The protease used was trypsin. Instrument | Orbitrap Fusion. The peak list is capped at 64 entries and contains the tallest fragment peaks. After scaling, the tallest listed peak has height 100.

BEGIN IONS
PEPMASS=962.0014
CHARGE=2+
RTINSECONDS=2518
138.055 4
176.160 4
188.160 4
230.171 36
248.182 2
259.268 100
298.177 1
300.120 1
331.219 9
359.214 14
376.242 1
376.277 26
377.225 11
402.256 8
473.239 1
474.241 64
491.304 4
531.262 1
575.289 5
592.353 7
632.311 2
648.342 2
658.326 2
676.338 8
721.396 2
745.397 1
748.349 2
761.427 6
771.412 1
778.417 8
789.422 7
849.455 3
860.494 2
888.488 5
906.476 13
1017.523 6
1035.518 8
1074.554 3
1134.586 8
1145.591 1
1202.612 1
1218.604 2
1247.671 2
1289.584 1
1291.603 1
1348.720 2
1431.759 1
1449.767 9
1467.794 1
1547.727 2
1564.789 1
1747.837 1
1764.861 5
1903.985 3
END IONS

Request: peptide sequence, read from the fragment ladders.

The precursor is at m/z 962.0014, its charge is 2+, and its neutral mass is 1921.988 Da.

Reading the y ions from the C-terminus, with water plus a proton (19.018) as the start:
y1 376.277: +357.259 = K(+229.16)
y2 491.304: +115.027 = D
y3 592.353: +101.049 = T
y4 721.396: +129.043 = E
y5 778.417: +57.021 = G
y6 849.455: +71.038 = A
y7 906.476: +57.021 = G
y8 1035.518: +129.042 = E
y9 1134.586: +99.068 = V
y10 1247.671: +113.085 = L/I
y11 1348.720: +101.049 = T
y12 1449.767: +101.047 = T
y13 1564.789: +115.022 = tentatively D
Whole peptide (MH+) minus the last y ion: 358.21 = E with the terminal +229.16

The b ions, taken from the N-terminus, build up from a proton (1.007):
b1 359.214: +358.207 = E with the terminal +229.16
b2 474.241: +115.027 = tentatively D
b3 575.289: +101.048 = T
b4 676.338: +101.049 = T
b5 789.422: +113.084 = L/I
b6 888.488: +99.066 = V
b 1074.554: +186.066 = a gap consistent with W, or A + D, or E + G
b 1145.591: +71.037 = A
b 1202.612: +57.021 = G
b 1547.727: +345.115 = residues not identified by this step
Taking water and the last b ion from MH+ leaves 357.26 = K(+229.16)

Reading, N- to C-terminus: (tmt)-E{115.027}TTLVEGAGETDK(tmt) (unresolved stretches are given as masses). Read L as L or I.

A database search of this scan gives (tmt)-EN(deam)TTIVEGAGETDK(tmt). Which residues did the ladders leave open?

115.027: N(deam), 115.027 by calculation
Its calculated mass is 1921.989 Da, and the precursor gives 1921.988.

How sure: 99%
Assigned peaks: {"tag ion": 230.171, "a(1)": 331.219, "b(1)": 359.214, "y(1)": 376.277, "b(2)": 474.241, "y(2)": 491.304, "b(3)": 575.289, "y(3)": 592.353, "a(4)": 648.342, "b(4)-18": 658.326, "b(4)": 676.338, "y(4)": 721.396, "a(5)": 761.427, "b(5)-18": 771.412, "y(5)": 778.417, "b(5)": 789.422, "y(6)": 849.455, "a(6)": 860.494, "b(6)": 888.488, "y(7)": 906.476, "y(8)": 1035.518, "b(8)": 1074.554, "y(9)": 1134.586, "b(9)": 1145.591, "b(10)": 1202.612, "y(10)": 1247.671, "y(11)": 1348.720, "y(12)-18": 1431.759, "y(12)": 1449.767, "b(13)": 1547.727, "y(13)": 1564.789}